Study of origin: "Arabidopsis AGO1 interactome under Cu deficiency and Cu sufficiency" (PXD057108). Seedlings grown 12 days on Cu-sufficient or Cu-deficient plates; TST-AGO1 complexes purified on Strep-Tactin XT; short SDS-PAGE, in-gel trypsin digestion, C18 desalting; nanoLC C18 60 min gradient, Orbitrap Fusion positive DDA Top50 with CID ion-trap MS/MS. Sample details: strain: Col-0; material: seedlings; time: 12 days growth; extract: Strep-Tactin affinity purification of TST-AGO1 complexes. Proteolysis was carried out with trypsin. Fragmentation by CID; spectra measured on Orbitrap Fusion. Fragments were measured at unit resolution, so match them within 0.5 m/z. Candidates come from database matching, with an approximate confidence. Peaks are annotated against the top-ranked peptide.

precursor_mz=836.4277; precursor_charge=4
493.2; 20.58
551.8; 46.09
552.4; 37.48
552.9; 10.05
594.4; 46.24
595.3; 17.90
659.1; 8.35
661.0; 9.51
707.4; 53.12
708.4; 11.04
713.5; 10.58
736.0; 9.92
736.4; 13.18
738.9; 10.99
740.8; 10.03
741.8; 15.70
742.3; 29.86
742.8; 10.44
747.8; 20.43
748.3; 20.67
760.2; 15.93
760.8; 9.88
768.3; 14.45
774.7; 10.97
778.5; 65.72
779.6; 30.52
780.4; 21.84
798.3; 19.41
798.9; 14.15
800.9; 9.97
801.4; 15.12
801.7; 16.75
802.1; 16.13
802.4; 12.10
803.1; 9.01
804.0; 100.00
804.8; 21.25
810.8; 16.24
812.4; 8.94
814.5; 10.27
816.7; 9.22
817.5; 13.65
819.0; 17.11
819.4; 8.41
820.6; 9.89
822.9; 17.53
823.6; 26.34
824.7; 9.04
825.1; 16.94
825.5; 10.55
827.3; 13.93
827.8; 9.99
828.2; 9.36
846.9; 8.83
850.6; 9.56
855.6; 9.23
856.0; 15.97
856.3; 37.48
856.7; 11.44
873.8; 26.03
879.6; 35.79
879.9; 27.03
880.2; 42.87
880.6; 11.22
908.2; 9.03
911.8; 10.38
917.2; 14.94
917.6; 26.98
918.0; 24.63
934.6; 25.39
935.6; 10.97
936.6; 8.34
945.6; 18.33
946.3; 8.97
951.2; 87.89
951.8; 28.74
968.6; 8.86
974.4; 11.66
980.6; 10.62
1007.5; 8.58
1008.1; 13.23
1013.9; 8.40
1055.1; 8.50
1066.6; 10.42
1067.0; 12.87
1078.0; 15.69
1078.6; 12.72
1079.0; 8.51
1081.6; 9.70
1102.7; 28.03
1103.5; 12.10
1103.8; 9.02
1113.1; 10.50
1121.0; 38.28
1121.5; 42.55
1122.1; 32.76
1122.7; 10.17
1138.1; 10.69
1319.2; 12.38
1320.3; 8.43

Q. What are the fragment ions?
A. 493.2 y5, 551.8 y12^2, 594.4 y6, 595.3 y6 iso1, 707.4 y7, 708.4 y7 iso1, 778.5 y8, 779.6 y8 iso1, 804.0 b21^3, 879.6 b24^3, 934.6 y10, 935.6 y10 iso1, 951.2 b26^3, 1102.7 y12, 1121.5 b19^2

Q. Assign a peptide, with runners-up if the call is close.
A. DLLYKDHNSDQKFSITTFSPAGVAITSTGTK
Confidence: firm